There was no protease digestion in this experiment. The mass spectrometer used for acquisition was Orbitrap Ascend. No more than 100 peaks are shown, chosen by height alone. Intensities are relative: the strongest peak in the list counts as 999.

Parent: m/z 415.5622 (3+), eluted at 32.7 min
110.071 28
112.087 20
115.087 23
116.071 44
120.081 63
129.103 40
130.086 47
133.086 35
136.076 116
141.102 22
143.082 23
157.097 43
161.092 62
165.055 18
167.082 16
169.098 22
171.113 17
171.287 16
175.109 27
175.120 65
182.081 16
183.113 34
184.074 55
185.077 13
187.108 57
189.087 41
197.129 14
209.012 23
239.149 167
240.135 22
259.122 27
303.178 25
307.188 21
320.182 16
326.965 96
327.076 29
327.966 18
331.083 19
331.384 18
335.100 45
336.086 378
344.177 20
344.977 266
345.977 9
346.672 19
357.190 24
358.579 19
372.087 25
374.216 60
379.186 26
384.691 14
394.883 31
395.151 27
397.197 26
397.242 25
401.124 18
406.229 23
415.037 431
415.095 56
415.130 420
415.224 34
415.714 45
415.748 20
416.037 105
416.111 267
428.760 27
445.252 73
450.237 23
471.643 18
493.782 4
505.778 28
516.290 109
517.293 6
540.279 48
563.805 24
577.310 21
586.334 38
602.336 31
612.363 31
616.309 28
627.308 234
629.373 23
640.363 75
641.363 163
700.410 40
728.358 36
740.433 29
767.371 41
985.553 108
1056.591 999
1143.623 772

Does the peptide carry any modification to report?
None to report.

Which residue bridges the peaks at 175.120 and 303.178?
The residue mass of glutamine (Q) is 128.059, which matches the gap of 128.058.

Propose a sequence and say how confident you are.
- TSAERALAAAQR (near certain)

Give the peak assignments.
  175.12 y1
  303.18 y2
  374.22 y3
  445.25 y4
  516.29 y5
  629.37 y6
  700.41 y7
  428.76 y8 2+
  985.55 y9
  1056.59 y10
  1143.62 y11
  189.09 b2
  616.31 b6
  357.19 y3-NH3
  563.81 y11-NH3 2+
  161.09 a2
  115.09 internal AA-CO
  143.08 internal AA
  112.09 imm(R-NH3)
  517.29 y5 iso1

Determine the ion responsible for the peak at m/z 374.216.
Peak m/z 374.216 -> y3: the last 3 residues (AQR), charge 1+.

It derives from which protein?
Epithelial splicing regulatory protein 2 (ESRP2, Q9H6T0), residues 526 to 537.